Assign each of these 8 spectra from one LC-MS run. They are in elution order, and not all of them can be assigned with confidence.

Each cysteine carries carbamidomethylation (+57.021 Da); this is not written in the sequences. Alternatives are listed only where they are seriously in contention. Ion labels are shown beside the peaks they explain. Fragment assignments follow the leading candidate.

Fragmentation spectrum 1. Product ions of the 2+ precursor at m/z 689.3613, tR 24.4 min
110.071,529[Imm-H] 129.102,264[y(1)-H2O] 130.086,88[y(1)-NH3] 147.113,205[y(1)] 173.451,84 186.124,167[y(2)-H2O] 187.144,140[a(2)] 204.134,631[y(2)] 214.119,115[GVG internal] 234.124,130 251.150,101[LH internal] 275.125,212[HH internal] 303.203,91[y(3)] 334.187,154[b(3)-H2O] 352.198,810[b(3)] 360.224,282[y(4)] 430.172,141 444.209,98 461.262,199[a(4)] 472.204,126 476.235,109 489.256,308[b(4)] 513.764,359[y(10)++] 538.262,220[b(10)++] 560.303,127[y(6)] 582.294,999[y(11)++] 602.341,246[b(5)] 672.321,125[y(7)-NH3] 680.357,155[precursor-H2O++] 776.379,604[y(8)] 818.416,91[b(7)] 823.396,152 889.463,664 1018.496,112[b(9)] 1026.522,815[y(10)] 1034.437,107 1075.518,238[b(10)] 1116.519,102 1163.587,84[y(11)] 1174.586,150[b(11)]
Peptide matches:
1. TLHHISEAEGVGK, 99%

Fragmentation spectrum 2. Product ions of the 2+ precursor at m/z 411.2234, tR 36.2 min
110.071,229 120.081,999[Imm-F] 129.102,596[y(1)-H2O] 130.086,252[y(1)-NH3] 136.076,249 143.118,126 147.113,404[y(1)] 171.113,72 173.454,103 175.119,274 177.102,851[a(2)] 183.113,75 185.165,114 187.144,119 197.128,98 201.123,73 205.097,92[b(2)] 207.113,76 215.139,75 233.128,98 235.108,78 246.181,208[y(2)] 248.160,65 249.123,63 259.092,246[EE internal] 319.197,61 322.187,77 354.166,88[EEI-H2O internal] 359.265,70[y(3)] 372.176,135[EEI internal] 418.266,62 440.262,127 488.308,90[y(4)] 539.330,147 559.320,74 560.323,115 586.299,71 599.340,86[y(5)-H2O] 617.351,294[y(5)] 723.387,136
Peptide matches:
1. GFEEIVK, 99%

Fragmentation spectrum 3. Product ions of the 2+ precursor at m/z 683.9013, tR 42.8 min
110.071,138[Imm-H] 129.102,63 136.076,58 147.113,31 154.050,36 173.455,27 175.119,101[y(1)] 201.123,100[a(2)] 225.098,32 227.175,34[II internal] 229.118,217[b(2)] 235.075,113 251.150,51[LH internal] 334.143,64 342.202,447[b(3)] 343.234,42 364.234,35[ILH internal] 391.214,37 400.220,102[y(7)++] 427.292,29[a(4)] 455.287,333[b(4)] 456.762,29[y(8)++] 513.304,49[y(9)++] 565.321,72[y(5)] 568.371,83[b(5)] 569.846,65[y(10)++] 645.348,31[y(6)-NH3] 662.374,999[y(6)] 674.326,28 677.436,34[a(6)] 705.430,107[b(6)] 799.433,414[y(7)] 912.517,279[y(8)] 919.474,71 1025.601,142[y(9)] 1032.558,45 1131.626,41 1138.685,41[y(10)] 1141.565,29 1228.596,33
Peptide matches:
1. DIIILHPGPVHR, 99%

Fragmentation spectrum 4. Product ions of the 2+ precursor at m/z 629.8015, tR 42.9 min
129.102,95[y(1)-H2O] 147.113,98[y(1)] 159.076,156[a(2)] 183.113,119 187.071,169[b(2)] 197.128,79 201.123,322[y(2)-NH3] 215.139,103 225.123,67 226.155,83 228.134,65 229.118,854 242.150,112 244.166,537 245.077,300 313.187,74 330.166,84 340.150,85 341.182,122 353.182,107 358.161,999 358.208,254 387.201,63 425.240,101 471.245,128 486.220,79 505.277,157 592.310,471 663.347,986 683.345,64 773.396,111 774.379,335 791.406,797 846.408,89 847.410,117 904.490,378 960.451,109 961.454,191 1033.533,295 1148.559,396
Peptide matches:
1. DALNYDYSVAK, 60%
2. other, 40%

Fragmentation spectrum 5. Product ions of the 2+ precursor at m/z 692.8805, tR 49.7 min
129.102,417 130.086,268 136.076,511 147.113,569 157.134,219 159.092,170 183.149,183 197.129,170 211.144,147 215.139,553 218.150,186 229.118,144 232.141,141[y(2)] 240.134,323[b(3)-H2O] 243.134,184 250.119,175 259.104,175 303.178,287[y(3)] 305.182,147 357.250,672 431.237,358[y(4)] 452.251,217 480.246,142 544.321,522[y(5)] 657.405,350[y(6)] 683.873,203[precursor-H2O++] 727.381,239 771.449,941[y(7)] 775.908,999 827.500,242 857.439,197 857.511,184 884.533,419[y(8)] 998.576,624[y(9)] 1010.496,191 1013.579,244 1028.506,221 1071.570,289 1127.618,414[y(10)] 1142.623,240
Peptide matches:
1. ASVENLNLLQAGR, 99%

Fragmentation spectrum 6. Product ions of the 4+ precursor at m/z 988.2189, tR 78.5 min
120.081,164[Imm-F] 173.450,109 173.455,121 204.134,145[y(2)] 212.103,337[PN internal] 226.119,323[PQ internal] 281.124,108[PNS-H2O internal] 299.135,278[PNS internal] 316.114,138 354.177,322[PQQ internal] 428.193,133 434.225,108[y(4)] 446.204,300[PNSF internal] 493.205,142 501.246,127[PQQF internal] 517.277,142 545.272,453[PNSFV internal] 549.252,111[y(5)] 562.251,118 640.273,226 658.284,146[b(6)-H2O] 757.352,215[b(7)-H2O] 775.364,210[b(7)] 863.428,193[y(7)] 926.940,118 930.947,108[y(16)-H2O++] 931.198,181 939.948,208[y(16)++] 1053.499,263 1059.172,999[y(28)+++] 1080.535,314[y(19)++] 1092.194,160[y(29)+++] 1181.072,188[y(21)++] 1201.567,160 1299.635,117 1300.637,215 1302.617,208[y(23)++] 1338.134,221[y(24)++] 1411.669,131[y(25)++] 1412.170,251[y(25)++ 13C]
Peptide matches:
1. ETPNSFVPQQFANESNPAIHYATTAEEIWKDTEGK, 90%

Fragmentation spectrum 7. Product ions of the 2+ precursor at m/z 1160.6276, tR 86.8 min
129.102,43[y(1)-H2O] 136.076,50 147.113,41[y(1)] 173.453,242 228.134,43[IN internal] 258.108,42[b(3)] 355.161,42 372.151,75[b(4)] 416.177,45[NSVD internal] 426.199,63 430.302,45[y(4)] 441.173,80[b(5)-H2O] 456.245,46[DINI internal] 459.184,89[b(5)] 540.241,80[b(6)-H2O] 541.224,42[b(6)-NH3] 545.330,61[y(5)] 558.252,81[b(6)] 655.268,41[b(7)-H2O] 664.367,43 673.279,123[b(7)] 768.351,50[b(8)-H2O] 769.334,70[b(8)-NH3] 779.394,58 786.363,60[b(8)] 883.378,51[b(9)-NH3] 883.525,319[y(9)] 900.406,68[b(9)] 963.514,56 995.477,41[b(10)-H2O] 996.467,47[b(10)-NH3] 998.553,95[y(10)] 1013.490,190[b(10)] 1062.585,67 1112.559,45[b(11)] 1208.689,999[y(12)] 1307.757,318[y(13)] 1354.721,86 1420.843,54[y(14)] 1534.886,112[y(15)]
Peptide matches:
1. DAANSVDINIVPIDGPAIDALVK, 99%

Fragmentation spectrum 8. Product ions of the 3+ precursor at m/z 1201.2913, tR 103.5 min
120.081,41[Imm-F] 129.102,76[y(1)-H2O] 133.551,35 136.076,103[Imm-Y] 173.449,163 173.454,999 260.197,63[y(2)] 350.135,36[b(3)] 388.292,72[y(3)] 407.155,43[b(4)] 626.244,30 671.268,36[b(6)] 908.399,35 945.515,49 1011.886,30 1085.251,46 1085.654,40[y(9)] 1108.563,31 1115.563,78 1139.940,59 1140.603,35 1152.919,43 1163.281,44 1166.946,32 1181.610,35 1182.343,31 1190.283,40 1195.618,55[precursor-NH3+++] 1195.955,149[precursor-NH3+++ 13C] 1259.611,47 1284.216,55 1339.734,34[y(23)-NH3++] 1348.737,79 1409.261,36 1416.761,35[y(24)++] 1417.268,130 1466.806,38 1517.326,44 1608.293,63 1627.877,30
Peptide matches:
1. DAYGYTVHEVESLIAENKFNHVLENLIDKLK, 60%
2. other, 40%

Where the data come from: The study covers Sulfurospirillum multivorans and Sulfurospirillum cavolei NBRC 109482. Recorded for this sample: material: cells; extract: crude extract, short SDS gel cleanup. Peptides were produced with trypsin as the protease. Precursors were fragmented using HCD; instrument: Orbitrap Fusion.